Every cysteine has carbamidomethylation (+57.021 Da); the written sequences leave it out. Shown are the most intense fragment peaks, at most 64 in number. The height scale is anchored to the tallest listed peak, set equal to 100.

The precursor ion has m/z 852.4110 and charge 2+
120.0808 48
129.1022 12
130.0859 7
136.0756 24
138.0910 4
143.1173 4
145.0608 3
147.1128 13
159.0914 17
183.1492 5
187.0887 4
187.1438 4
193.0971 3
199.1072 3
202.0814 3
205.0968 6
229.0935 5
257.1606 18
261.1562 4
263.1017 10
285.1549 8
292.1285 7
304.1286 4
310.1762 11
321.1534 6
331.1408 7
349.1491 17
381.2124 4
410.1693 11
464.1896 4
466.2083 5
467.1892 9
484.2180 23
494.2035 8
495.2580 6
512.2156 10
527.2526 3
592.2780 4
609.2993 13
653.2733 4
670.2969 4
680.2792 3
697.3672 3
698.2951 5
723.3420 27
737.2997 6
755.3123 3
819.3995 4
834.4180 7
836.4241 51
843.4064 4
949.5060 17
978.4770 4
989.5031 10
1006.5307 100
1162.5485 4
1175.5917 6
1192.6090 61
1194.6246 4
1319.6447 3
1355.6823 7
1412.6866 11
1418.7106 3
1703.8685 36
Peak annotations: 147.1128 y1 +K; 310.1762 y2 +Y; 381.2124 y3 +A; 495.2580 y4 +N; 609.2993 y5 +N; 723.3420 y6 +N; 836.4241 y7 +L; 949.5060 y8 +I; 1006.5307 y9 +G; 1192.6090 y10 +W; 1355.6823 y11 +Y; 1412.6866 y12 +G; 145.0608 b2 +SG; 292.1285 b3 +F; 349.1491 b4 +G; 512.2156 b5 +Y; 698.2951 b6 +W; 755.3123 b7 +G; 129.1022 y1-H2O; 130.0859 y1-NH3; 592.2780 y5-NH3; 819.3995 y7-NH3; 989.5031 y9-NH3; 1175.5917 y10-NH3; 331.1408 b4-H2O; 494.2035 b5-H2O; 680.2792 b6-H2O; 737.2997 b7-H2O; 321.1534 a4; 484.2180 a5; 670.2969 a6; 843.4064 p-H2O(2+); 205.0968 internal-GF; 229.0935 internal-NN; 464.1896 internal-GYWG; 120.0808 imm. F; 136.0756 imm. Y; 159.0914 imm. W
Candidate peptides:
- SGFGYWGILNNNAYK, 99%
PTMs: none; Calculated mass: 1702.8104 Da; Precursor mass error: -1.7 ppm; Share of listed intensity explained: 77%; Cleavages seen: 13 of 14; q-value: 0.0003; From protein: Porin (SAMN05444388_101124, A0A1M5FVJ1); Order not fixed by the main ion series: S1-G2

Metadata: Taxonomy: Flavobacterium johnsoniae. Experimental condition: strain: CJ1827 (streptomycin-resistant derivative of ATCC 17061); material: cell lysate; medium: Casitone Yeast Extract (CYE); extract: anti-GFP co-immunoprecipitation after DSSO cross-linking. The peptides result from digestion with trypsin. The instrument used was Q Exactive Plus. Fragments with a clear isotope pattern were recalculated as singly charged ions.